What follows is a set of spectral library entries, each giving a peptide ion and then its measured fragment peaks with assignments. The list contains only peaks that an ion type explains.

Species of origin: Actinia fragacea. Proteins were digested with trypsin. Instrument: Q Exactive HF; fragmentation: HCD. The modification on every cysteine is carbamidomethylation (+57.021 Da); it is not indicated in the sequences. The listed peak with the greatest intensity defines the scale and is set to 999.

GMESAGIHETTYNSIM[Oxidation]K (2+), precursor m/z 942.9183
(110.071, 99) (imm(H)), (129.102, 248) (y(1)-H2O), (136.075, 233) (imm(Y)), (147.112, 203) (y(1)), (161.074, 130) (a(2)), (189.068, 216) (b(2)), (230.149, 229) (y(2)-CH4SO), (294.146, 609) (y(2)), (318.111, 107) (b(3)), (405.142, 123) (b(4)),
(430.264, 110) (y(4)-CH4SO), (494.262, 131) (y(4)), (533.199, 172) (b(6)), (730.807, 112) (b(14)-H2O 2+), (752.370, 123) (y(14)-CH4SO 2+), (783.340, 232) (b(8)), (784.368, 102) (y(14) 2+), (909.462, 158) (y(8)-CH4SO), (910.923, 999) (prec-CH4SO 2+), (912.381, 185) (b(9)),
(933.912, 146) (prec-H2O 2+), (973.457, 143) (y(8)), (1038.504, 161) (y(9)-CH4SO), (1102.499, 174) (y(9)), (1175.565, 375) (y(10)-CH4SO), (1239.562, 326) (y(10)), (1277.540, 127) (b(12)), (1345.661, 172) (y(12)-CH4SO), (1391.589, 168) (b(13)), (1460.599, 101) (b(14)-H2O),
(1478.612, 209) (b(14)), (1573.688, 104) (b(15)-H2O), (1591.701, 161) (b(15))
Confidence: confident

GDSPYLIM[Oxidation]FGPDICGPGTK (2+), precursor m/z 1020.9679
(136.075, 117) (imm(Y)), (167.081, 77) (internal SP-H2O), (185.091, 93) (internal SP), (213.086, 80) (internal PD), (233.127, 199) (internal PY-CO), (261.123, 290) (internal PY), (326.170, 233) (internal PDI), (348.152, 122) (internal SPY), (374.206, 395) (internal PYL), (402.232, 222) (y(4)),
(459.255, 389) (y(5)), (492.207, 87) (a(5)), (502.186, 95) (b(5)-H2O), (520.202, 187) (b(5)), (605.288, 134) (a(6)), (615.272, 214) (b(6)-H2O), (619.283, 430) (y(6)), (633.284, 266) (b(6)), (732.364, 221) (y(7)), (746.369, 135) (b(7)),
(891.425, 272) (y(16) 2+), (944.441, 497) (y(9)), (1001.468, 999) (y(10)), (1148.534, 599) (y(11)), (1231.574, 378) (y(12)-CH4SO), (1295.570, 669) (y(12)), (1344.651, 294) (y(13)-CH4SO), (1390.659, 218) (y(13)-H2O), (1408.648, 380) (y(13)), (1503.741, 198) (y(14)-H2O),
(1521.740, 104) (y(14)), (1522.731, 144) (y(14) isotope)
Confidence: confident